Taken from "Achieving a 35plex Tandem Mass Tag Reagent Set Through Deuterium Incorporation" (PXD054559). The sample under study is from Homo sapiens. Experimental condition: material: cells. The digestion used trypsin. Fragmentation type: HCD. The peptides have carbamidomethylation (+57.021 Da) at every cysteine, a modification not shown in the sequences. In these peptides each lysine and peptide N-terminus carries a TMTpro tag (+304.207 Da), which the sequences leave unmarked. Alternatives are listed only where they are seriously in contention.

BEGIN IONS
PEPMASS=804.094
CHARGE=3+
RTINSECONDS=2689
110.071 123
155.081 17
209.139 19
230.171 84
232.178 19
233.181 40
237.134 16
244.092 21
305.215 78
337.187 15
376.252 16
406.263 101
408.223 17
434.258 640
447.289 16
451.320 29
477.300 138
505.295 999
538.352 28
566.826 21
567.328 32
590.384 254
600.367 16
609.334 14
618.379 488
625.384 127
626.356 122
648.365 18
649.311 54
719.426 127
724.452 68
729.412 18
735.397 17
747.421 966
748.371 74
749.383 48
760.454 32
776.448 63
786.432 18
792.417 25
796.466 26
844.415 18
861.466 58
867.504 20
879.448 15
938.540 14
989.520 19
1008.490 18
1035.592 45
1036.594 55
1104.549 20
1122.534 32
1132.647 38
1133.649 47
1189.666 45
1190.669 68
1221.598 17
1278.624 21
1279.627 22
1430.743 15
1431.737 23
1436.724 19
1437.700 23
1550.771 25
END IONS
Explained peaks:
305.22	tag ion
337.19	internal-PPAA
376.25	b1
408.22	internal-PPAAA
434.26	y9²⁺
447.29	b2
566.83	y12²⁺
609.33	y6-NH3
626.36	y6
648.37	b5
735.40	b6
792.42	b7
796.47	y8
867.50	y9
879.45	b8
938.54	y10
1008.49	b9
1035.59	y11
1036.59	y11+i
1122.53	b10
1132.65	y12
1133.65	y12+i
1189.67	y13
1221.60	b11
1278.62	b12
1279.63	b12+i
Top hit: AASGGSGSENVGPPAAAVPGPLSR, probability 99%
Chemical formula: C96[13C]7H169N29[15N]2O35
Matched intensity: 25%
Organism: Homo sapiens
Measured neutral mass: 2409.260 Da
Stretches of unproven order: S3-G5, A17-V18, P19-R24